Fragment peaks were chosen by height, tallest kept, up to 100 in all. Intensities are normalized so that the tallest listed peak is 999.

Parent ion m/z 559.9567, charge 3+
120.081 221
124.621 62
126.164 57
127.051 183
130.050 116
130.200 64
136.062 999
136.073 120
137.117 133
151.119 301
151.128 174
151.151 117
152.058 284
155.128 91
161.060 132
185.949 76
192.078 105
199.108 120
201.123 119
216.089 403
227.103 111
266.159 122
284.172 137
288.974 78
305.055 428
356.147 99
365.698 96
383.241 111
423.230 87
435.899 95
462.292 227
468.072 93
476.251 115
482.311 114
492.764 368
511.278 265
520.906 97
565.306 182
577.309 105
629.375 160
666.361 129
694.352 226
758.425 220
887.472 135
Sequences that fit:
  K(+8.01)VEEAEPEEFVVEK(+8.01) 99%
Modifications: a heavy SILAC label on K1 and a heavy SILAC label on K14
Monoisotopic mass: 1676.8480 Da
Share of listed intensity explained: 32%
Protein match: Chromobox protein homolog 3 (CBX3, Q13185)
Protein positions: 21-34
Organism: Homo sapiens
Observed mass: 1676.848 Da
Stretches of unproven order: K1-A5
Fragment assignments: 492.764 (y8^2), 694.352 (b6), 120.081 (immonium F), 758.425 (y6), 565.306 (b5), 629.375 (y5), 284.172 (y2), 887.472 (y7), 137.117 (y1-H2O), 666.361 (a6), 266.159 (y2-H2O), 482.311 (y4), 383.241 (y3), 356.147 (internal EPE), 155.128 (y1)

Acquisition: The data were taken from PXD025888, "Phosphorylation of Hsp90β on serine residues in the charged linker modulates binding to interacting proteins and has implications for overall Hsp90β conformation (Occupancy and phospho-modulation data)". Source organism: Homo sapiens. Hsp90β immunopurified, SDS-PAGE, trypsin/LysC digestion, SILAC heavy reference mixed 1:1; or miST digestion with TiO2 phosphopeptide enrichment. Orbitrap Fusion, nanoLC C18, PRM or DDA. Instrument = Orbitrap Fusion.